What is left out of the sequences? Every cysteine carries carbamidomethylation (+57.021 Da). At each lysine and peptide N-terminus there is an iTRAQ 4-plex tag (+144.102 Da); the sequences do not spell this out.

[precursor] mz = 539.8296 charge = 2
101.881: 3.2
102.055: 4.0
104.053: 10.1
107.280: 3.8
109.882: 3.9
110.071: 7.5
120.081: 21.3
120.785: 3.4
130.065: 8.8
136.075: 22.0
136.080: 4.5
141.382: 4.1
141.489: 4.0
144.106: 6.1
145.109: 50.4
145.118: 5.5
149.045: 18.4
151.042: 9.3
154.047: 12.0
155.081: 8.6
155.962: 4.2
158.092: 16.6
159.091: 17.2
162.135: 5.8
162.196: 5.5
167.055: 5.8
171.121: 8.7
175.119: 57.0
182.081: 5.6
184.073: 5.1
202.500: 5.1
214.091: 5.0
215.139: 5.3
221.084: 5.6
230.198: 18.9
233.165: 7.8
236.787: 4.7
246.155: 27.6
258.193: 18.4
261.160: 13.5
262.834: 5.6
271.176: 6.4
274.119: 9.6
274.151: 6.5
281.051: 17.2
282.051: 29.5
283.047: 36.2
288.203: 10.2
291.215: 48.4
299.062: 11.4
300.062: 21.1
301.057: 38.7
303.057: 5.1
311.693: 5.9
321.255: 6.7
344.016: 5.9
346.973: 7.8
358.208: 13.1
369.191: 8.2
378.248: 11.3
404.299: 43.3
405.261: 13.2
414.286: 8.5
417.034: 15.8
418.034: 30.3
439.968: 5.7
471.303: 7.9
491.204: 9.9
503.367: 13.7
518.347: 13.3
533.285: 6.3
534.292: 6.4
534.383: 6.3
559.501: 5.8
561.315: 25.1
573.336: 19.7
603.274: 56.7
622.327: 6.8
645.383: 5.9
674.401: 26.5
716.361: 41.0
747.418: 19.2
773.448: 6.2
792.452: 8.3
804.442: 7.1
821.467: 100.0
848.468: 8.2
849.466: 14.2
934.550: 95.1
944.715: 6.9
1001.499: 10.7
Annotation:
y1 +R: 175.119
y2 +L: 288.203
y4 +WS: 561.315
y5 +L: 674.401
y6 +F: 821.467
b1 +I: 258.193
b2 +F: 405.261
b3 +L: 518.347
y1-NH3: 158.092
y2-NH3: 271.176
y3-NH3: 358.208
y6-NH3: 804.442
b5-H2O: 773.448
a1: 230.198
imm(F): 120.081
imm(W): 159.091
whole tag: 145.109
Likeliest peptide: IFLWSLR [0.85]
Modifications: only the fixed ones
Formula: C51[13C]3H83N12[15N]O10
Explained intensity: 30%
Backbone bonds with an ion: 5 of 6
Neutral mass: 1077.645 Da

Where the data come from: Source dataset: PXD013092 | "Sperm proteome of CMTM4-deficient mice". Source species: Mus musculus. The sample: material: sperm; itraq mix: Cmtm4 knockout and wild type. Proteolysis was carried out with trypsin. Mass spectrometer used: Q Exactive.